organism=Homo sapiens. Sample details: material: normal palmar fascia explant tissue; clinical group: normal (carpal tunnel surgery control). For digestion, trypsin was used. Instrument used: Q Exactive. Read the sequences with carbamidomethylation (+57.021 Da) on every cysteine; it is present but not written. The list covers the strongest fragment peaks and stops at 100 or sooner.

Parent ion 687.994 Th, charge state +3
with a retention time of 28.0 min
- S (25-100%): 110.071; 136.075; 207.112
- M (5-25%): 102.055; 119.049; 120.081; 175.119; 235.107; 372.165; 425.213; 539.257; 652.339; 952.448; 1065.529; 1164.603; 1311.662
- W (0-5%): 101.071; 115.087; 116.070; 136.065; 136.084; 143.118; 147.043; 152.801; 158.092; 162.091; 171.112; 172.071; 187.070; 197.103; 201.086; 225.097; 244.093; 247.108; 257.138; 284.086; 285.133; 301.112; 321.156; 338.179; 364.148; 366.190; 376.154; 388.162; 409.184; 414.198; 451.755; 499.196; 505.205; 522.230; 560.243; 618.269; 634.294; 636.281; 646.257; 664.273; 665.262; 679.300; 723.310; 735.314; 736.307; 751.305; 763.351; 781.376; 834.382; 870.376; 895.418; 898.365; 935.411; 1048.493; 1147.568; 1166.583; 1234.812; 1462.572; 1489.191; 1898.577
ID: YAEYSHFVLGNELNSYR (prob. 98%)
Mods: none; Elemental formula: C94H132N24O29; Matched intensity: 85%; From protein: Angiopoietin-related protein 7 (ANGPTL7, O43827); Protein positions: 232-248; Precursor neutral mass: 2060.960 Da
Peak annotations: 136.08: Imm-Y, 207.11: a2, 110.07: Imm-H, 539.26: y4, 120.08: Imm-F, 952.45: y8, 235.11: b2, 652.34: y5, 1065.53: y9, 175.12: y1, 1164.60: y10, 1311.66: y11, 102.06: Imm-E, 372.17: int SHF, 425.21: y3, 898.37: b7, 225.10: int SH, 158.09: y1-NH3, 257.14: int HF-CO, 197.10: int SH-CO, 781.38: y6, 935.41: y8-NH3, 751.31: b6, 376.15: b6 2+, 895.42: y7, 321.16: y2-NH3, 723.31: a6, 522.23: y4-NH3, 364.15: b3, 1048.49: y9-NH3, 201.09: int AE, 285.13: int HF, 143.12: int LG-CO, 388.16: int YSH, 172.07: int GN, 301.11: int GNE, 1147.57: y10-NH3, 338.18: y2, 244.09: int NE, 414.20: int LGNE, 870.38: a7, 171.11: int LG